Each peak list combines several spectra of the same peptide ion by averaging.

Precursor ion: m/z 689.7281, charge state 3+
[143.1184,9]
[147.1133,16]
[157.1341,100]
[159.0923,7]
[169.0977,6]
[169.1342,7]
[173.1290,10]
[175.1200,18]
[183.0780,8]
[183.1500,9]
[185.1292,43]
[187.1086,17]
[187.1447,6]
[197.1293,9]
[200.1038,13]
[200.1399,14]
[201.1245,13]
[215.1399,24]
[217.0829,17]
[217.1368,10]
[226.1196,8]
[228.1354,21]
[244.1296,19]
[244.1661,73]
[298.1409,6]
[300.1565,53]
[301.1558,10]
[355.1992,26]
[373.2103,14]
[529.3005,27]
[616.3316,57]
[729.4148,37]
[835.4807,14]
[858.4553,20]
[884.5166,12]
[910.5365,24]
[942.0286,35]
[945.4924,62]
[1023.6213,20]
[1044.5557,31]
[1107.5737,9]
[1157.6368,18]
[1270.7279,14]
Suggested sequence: AIDVNGVKLLVSELSGVEPK - near certain, 99%
Calculated monoisotopic mass: 2066.1623 Da
Explained intensity: 80%
Taxon: Escherichia coli
Order not shown by the fragments: A1-I2, V4-K8, G16-V17
Ions assigned:
147.1133: y1
244.1661: y2
373.2103: y3
187.1086: y3(2+)
529.3005: y5
616.3316: y6
729.4148: y7
858.4553: y8
945.4924: y9
1044.5557: y10
1157.6368: y11
1270.7279: y12
884.5166: y17(2+)
942.0286: y18(2+)
185.1292: b2
300.1565: b3
910.5365: b9
1023.6213: b10
355.1992: y3-18
157.1341: a2
173.1290: int(LS-28)
201.1245: int(LS)
217.0829: int(SE)
226.1196: int(SGV-18)
244.1296: int(SGV)
301.1558: b3 13C

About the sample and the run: The sample comes from Escherichia coli. For these spectra the fragmentation method was HCD.